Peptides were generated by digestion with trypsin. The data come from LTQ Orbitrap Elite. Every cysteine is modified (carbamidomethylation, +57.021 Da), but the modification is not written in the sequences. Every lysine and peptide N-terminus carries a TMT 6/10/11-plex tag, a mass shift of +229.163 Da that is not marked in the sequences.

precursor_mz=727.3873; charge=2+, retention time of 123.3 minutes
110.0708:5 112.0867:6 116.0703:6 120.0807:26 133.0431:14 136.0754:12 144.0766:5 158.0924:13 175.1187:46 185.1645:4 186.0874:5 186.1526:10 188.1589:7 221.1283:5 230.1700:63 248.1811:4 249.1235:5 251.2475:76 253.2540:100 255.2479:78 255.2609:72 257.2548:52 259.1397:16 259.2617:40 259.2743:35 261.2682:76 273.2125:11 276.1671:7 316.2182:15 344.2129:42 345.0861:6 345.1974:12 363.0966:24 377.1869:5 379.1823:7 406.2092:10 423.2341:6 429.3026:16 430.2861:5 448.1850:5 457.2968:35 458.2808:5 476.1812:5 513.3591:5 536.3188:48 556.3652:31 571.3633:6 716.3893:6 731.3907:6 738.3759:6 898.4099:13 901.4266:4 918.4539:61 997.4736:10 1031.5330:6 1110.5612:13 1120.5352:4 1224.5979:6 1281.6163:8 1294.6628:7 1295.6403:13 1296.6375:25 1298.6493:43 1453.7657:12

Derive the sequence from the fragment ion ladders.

Precursor m/z 727.3873, charge 2+, neutral mass 1452.760 Da.

y-ion ladder, read starting at the C-terminus, from H2O plus a proton (19.018):
y1 175.1187: +156.1009 = R
y2 276.1671: +101.0484 = T
y3 423.2341: +147.0670 = F
y4 536.3188: +113.0847 = L/I
y6 738.3759: +202.0571 = a gap that fits D + S (order open)
y7 898.4099: +160.0340 = C(+57.02)
y8 997.4736: +99.0637 = V
y9 1110.5612: +113.0876 = L/I
Whole peptide (MH+) minus the last y ion: 343.21 = N with the terminal +229.16

Start at 1.007 (a proton) and follow the b series from the N-terminus:
b1 344.2129: +343.2056 = N with the terminal +229.16
b2 457.2968: +113.0839 = L/I
b3 556.3652: +99.0684 = V
b4 716.3893: +160.0241 = C(+57.02)
b6 918.4539: +202.0646 = a gap that fits A + M, or D + S (order open)
b7 1031.5330: +113.0791 = L/I
Difference between MH+ less water and the last b ion: 404.22 = an unresolved gap

Combined: NLVC(202.0646 Da)LFTR. These steps give only the mass of each gap. L = Leu or Ile.

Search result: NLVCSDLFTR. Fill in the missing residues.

202.0646: SD, 202.059 by calculation
Peptide mass: 1452.760 Da (calculated).

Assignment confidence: 99%
Explained peaks: Imm-R-NH3 = 112.0867; Imm-F = 120.0807; Imm-C(cam) = 133.0431; y1-NH3 = 158.0924; y1 = 175.1187; whole tag = 230.1700; y2-NH3 = 259.1397; y2 = 276.1671; a1 = 316.2182; b1 = 344.2129; CSD-H2O internal = 345.0861; CSD internal = 363.0966; y3-NH3 = 406.2092; y3 = 423.2341; a2 = 429.3026; b2 = 457.2968; CSDL internal = 476.1812; y4 = 536.3188; b3 = 556.3652; b4 = 716.3893; y6 = 738.3759; y7 = 898.4099; b6-NH3 = 901.4266; b6 = 918.4539; y8 = 997.4736; b7 = 1031.5330; y9 = 1110.5612; parent = 1453.7657